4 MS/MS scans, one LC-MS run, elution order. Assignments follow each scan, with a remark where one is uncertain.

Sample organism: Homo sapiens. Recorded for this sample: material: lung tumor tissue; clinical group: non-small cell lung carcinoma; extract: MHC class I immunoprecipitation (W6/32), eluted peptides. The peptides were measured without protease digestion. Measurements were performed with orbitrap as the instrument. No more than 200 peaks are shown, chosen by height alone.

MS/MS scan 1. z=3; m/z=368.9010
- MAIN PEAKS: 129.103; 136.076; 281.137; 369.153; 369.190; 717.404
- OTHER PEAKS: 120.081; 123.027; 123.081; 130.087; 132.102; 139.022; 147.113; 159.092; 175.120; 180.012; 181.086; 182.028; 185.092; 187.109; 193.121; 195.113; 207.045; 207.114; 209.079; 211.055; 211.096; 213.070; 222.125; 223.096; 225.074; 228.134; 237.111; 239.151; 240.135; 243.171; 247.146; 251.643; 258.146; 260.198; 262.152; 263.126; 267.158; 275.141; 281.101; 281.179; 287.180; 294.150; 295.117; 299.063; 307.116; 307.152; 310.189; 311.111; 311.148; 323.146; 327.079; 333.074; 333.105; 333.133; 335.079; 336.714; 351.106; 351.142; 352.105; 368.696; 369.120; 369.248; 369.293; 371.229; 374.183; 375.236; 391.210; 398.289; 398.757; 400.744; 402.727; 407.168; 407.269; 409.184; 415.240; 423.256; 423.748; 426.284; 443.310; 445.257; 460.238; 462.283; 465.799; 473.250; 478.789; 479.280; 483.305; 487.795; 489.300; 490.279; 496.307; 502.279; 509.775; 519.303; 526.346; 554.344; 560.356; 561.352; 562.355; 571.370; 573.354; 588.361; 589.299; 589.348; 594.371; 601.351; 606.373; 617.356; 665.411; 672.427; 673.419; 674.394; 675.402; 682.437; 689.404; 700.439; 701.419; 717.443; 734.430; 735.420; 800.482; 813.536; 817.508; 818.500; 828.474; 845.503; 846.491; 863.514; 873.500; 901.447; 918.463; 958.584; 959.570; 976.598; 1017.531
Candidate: none found
Precursor neutral mass: 1103.681 Da

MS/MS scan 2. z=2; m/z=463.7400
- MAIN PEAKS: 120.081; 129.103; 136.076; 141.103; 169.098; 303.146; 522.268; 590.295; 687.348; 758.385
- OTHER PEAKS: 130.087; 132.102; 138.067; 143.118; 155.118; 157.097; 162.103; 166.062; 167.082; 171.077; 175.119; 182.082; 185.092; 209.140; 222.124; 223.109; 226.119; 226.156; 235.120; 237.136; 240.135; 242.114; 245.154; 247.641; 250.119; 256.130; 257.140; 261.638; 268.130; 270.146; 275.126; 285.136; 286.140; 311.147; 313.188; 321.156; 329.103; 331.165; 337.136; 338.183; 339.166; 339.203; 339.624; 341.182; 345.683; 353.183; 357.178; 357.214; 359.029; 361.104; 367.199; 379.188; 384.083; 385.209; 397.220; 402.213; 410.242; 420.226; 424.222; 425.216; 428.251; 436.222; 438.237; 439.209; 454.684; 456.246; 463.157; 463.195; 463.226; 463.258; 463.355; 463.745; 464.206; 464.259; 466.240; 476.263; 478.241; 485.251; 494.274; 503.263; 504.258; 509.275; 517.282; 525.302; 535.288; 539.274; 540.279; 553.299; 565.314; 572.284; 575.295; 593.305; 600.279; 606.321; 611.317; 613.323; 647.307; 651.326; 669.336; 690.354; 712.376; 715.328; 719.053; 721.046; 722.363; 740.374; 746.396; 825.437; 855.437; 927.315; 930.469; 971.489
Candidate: APAPSTVHF (confident, 99%)
Explained intensity: 70% | Precursor neutral mass: 925.465 Da
Marked peaks:
y2	303.15
y3	402.21
y4	503.26
y5	590.30
y6	687.35
y7	758.39
y8	855.44
b2	169.10
b3	240.14
b5	424.22
y2-18	285.14
y4-18	485.25
y5-18	572.28
y6-18	669.34
y7-18	740.37
b3-18	222.12
b7-18	606.32
a2	141.10
precursor^2	463.75
int(PS-28)	157.10
int(PS-18)	167.08
int(PS)	185.09
int(VH-28)	209.14
int(VH)	237.14
int(APS)	256.13
int(PST-18)	268.13
int(PST)	286.14
int(TVH)	338.18
int(PAPS)	353.18
int(APST)	357.18
int(PSTV)	385.21
int(STVH)	425.22
int(PSTVH)	522.27
int(PAPSTV)	553.30
F immonium	120.08

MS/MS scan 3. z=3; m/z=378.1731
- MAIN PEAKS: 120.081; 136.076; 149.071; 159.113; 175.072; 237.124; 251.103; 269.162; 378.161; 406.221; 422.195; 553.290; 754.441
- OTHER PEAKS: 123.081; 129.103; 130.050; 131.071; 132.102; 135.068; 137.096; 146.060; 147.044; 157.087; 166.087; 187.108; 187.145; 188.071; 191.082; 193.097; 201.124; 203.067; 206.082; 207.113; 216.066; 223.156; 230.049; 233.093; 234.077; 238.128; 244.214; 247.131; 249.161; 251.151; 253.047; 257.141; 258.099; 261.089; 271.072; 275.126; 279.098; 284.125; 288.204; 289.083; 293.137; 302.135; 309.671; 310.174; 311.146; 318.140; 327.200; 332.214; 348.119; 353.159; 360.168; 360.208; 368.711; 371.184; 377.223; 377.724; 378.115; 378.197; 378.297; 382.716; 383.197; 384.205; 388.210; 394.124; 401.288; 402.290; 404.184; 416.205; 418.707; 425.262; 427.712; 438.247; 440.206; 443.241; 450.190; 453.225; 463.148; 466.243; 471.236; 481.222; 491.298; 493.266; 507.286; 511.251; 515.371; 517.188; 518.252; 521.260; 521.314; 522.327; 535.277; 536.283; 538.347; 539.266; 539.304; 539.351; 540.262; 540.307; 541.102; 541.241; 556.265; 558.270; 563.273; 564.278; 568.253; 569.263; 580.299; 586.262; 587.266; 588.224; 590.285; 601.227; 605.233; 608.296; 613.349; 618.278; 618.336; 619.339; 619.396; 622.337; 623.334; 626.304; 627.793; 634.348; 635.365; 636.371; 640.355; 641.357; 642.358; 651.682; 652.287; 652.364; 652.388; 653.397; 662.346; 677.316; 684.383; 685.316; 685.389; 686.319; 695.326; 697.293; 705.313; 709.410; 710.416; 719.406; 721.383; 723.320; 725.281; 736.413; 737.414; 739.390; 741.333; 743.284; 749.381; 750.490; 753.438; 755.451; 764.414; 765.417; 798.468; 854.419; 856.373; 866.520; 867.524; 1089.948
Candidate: DYDSVFHHL (confident, 99%)
Explained intensity: 48% | Precursor neutral mass: 1131.497 Da
Marked peaks:
y1	132.10
y2	269.16
y3	406.22
y4	553.29
y5	652.36
y6	739.39
y7	854.42
y7^2	427.71
b2	279.10
b3	394.12
y2-18	251.15
y3-18	388.21
y4-18	535.28
y6-18	721.38
y7-18^2	418.71
b2-18	261.09
b4-18	463.15
a2	251.10
int(SV-28)	159.11
int(DS-28)	175.07
int(SV)	187.11
int(DS)	203.07
int(HH-28)	247.13
int(HH)	275.13
int(DSV-18)	284.13
int(DSV)	302.14
int(VFH)	384.21
int(FHH)	422.20
int(SVFH)	471.24
int(VFHH)	521.26
F immonium	120.08
Y immonium	136.08
y4-18 13C	536.28

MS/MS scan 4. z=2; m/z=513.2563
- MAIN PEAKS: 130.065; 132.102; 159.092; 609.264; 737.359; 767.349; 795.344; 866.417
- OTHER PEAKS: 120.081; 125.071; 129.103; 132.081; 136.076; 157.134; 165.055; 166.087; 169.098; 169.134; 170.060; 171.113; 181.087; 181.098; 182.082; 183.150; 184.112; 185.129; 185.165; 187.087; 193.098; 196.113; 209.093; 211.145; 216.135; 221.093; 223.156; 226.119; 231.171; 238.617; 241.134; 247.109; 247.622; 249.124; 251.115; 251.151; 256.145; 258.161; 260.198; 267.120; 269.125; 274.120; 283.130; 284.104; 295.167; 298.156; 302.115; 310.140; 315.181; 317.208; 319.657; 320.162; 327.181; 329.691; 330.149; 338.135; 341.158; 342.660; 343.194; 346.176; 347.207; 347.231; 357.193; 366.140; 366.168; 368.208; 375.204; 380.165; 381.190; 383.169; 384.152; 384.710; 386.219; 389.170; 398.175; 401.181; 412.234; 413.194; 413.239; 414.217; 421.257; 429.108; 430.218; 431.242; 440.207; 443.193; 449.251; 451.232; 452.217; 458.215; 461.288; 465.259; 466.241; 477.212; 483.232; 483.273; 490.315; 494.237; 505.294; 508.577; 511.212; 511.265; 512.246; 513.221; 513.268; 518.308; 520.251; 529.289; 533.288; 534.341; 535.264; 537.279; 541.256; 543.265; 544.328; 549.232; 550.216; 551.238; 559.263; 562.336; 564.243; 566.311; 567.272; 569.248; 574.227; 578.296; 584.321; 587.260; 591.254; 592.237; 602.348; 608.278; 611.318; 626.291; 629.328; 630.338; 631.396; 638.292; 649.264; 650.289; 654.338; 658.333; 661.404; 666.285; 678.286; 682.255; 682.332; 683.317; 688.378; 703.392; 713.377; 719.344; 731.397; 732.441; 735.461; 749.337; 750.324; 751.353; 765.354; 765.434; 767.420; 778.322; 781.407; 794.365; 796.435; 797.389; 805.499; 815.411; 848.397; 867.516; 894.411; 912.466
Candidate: [Gln->pyro-Glu]-QPERDWVL (confident, 99%)
Explained intensity: 61% | Precursor neutral mass: 1024.498 Da
Marked peaks:
y1	132.10
y2	231.17
y5	688.38
b2	209.09
b3	338.14
b4	494.24
b4^2	247.62
b5	609.26
b6	795.34
b6^2	398.18
b7	894.41
b4-17	477.21
b4-18^2	238.62
b5-18	591.25
b5-17	592.24
b6-17	778.32
b6-18^2	389.17
a2	181.10
a3	310.14
a4	466.24
a6	767.35
a7	866.42
int(DW-28)	274.12
int(DW)	302.12
int(ERD-18)	383.17
int(ERD)	401.18
int(RDW)	458.22
int(ERDW)	587.26
W immonium	159.09